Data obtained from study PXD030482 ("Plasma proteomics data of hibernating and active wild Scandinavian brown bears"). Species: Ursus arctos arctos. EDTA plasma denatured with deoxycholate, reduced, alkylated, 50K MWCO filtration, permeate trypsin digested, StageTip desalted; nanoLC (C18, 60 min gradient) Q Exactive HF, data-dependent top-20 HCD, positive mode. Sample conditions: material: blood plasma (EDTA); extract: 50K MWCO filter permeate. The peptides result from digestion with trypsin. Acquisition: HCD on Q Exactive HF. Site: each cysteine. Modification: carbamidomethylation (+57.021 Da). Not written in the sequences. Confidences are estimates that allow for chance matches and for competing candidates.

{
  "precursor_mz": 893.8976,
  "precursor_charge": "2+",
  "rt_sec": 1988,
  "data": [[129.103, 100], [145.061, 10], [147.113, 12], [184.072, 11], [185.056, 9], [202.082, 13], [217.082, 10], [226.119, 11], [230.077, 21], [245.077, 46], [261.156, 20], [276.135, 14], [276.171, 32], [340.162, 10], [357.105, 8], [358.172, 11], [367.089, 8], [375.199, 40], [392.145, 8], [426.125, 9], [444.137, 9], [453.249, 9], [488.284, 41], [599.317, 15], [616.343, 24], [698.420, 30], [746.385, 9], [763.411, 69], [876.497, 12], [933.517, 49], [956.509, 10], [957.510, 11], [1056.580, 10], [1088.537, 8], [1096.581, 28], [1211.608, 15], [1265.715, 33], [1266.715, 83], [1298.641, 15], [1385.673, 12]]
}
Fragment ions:
147.11	y1
261.16	y2
375.20	y3
488.28	y4
616.34	y5
763.41	y6
876.50	y7
933.52	y8
1096.58	y9
1211.61	y10
1298.64	y11
1385.67	y12
230.08	b2
129.10	y1-H2O
358.17	y3-NH3
599.32	y5-NH3
746.39	y6-NH3
202.08	a2
145.06	internal GS
276.14	internal FQ
Peptide call: NDN(+0.98)GSSDYGIFQLNNK
Match probability: 95%
Modified residues: deamidation on N3 | Formula: C75H111N21O30 | Theoretical neutral mass: 1785.7806 Da | Matched intensity: 59% | Bond coverage: 13 of 15